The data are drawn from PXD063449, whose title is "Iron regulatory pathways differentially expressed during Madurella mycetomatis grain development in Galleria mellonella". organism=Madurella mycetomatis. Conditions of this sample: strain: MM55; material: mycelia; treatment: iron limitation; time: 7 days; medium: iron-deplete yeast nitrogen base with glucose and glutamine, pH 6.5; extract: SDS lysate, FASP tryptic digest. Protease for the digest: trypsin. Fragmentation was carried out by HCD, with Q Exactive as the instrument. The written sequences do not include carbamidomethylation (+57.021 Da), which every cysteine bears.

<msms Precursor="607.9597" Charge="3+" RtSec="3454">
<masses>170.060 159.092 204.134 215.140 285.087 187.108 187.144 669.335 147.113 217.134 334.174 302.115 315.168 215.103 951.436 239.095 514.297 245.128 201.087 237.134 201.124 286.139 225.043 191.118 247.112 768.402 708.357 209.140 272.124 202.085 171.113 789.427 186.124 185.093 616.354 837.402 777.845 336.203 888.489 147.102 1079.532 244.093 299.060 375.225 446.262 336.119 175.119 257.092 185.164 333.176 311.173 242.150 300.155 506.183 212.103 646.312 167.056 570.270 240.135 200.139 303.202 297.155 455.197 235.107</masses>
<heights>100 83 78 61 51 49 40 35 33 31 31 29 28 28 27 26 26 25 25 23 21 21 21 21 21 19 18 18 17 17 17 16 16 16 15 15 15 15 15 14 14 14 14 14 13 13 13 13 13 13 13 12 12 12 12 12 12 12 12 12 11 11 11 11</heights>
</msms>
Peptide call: WDVAEAAKNEFDLEGK
Estimated probability: 99%
Modifications: none
Monoisotopic mass: 1820.8581 Da
Explained intensity: 32%
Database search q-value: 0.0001
Species: Madurella mycetomatis
Residues the ladder does not order: W1-D2, V3-A7, F11-D12
Labelled peaks: 147.113 -> y1, 159.092 -> imm(W), 186.124 -> y2-H2O, 187.108 -> y2-NH3, 204.134 -> y2, 272.124 -> internal-AEA, 286.139 -> internal-DVA, 300.155 -> internal-VAE, 302.115 -> b2, 315.168 -> y3-H2O, 333.176 -> y3, 446.262 -> y4, 708.357 -> y6, 837.402 -> y7, 951.436 -> y8, 1079.532 -> y9
Probable second peptide in the scan: HVVFGEVLEGYDVVEK/3 at m/z 606.98, with 237.134 -> b2, 336.203 -> b3, 375.225 -> y3, 669.335 -> b6, 768.402 -> b7